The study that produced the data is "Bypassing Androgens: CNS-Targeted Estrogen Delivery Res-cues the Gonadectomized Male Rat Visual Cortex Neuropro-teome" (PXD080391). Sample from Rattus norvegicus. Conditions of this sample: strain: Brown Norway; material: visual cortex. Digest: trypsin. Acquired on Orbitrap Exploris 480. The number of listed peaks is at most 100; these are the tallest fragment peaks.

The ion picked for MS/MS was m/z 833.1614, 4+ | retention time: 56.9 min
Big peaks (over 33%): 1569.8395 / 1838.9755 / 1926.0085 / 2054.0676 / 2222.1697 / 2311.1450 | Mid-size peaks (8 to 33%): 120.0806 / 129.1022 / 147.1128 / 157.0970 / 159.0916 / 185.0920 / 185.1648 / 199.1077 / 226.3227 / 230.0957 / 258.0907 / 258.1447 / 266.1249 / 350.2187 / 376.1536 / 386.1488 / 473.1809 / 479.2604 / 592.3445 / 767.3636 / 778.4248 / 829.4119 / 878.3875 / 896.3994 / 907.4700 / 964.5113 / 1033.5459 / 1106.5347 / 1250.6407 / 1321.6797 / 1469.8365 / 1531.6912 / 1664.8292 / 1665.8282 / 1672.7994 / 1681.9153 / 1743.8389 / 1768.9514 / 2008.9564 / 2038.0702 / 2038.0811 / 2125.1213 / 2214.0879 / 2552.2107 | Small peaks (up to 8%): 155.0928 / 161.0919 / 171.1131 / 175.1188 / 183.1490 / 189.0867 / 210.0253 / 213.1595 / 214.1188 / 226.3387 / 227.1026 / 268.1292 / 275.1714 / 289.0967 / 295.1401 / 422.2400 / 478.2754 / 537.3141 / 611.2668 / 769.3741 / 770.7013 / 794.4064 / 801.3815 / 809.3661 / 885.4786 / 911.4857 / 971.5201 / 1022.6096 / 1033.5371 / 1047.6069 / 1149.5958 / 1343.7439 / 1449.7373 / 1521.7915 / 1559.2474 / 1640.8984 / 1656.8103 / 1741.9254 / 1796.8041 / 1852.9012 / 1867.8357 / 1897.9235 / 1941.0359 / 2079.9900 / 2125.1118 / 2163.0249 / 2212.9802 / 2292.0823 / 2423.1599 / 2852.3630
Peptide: IVHQHLEQREDESAAHQATEIEWLGFQK (99%)
Modifications: none | Monoisotopic mass: 3328.6225 Da | Mass error: -1.8 ppm | Explained intensity: 24% | Bonds covered: 18 of 27 | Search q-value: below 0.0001 | Neutral mass: 3328.616 Da
What each peak is: 120.0806 = imm. F, 129.1022 = y1-H2O, 147.1128 = y1, 159.0916 = imm. W, 185.1648 = a2, 213.1595 = b2, 258.1447 = y2-NH3, 275.1714 = y2, 350.2187 = b3, 422.2400 = y3, 478.2754 = b4, 479.2604 = y4, 592.3445 = y5, 770.7013 = b20+++, 778.4248 = y6, 801.3815 = b13++, 829.4119 = y14++, 907.4700 = y7, 1149.5958 = y9, 1250.6407 = y10, 1321.6797 = y11, 1449.7373 = y12, 1559.2474 = y26++, 1672.7994 = b14, 1743.8389 = b15, 2008.9564 = b17, 2079.9900 = b18, 2163.0249 = b19-H2O, 2292.0823 = b20-H2O, 2423.1599 = b21, 2552.2107 = b22, 2852.3630 = y24